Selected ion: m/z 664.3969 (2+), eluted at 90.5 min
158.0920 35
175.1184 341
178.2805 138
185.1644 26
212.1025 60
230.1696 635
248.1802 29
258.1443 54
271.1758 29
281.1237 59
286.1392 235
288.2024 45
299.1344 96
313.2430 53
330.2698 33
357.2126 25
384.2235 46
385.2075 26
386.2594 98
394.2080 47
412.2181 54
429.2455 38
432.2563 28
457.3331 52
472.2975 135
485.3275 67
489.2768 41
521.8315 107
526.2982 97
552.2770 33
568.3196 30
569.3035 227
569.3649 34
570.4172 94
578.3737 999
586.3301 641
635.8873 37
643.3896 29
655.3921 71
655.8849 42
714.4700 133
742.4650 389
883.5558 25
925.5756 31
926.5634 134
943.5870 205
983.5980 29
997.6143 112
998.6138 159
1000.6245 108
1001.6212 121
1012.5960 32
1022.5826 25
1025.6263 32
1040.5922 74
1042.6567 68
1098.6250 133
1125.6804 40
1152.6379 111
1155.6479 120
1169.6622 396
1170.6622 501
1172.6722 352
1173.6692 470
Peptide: GDLVK[+229.1629]PGGSLR [0.80]; or GDLVK[+229.1629]PGGSIR [0.15]
Measured neutral mass: 1326.779 Da
Peak identities (first sequence): 158.0920 [y1-NH3+] | 175.1184 [y1+] | 212.1025 [int PGG] | 230.1696 [tag ion] | 258.1443 [a3+] | 271.1758 [y2-NH3+] | 286.1392 [b3+] | 288.2024 [y2+] | 299.1344 [int PGGS] | 357.2126 [a4+] | 385.2075 [b4+] | 412.2181 [int PGGSL] | 432.2563 [y4+] | 457.3331 [int VK[+229.1629]] | 472.2975 [y7++] | 489.2768 [y5+] | 521.8315 [y8++] | 568.3196 [y6-H2O+] | 569.3035 [y6-NH3+] | 569.3649 [y9-H2O++] | 570.4172 [int LVK[+229.1629]] | 578.3737 [y9++] | 586.3301 [y6+] | 635.8873 [y10++] | 655.3921 [precursor-H2O++] | 655.8849 [precursor-NH3++] | 714.4700 [a5+] | 742.4650 [b5+] | 925.5756 [y7-H2O+] | 926.5634 [y7-NH3+] | 943.5870 [y7+] | 1012.5960 [a9+] | 1022.5826 [b9-H2O+] | 1025.6263 [y8-NH3+] | 1040.5922 [b9+] | 1042.6567 [y8+]

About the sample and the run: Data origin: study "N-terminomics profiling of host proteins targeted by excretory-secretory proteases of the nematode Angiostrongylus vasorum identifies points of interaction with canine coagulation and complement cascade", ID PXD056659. The study covers Canis lupus familiaris and Angiostrongylus vasorum. Sample details: material: serum; health: healthy; tmt channels: Angiostrongylus vasorum ESP-treated and PBS control, 5 dogs each; extract: post-polymer N-terminal peptides (TAILS). Proteins were cut into peptides with trypsin. The instrument was Orbitrap Fusion Lumos, and the fragmentation method was HCD.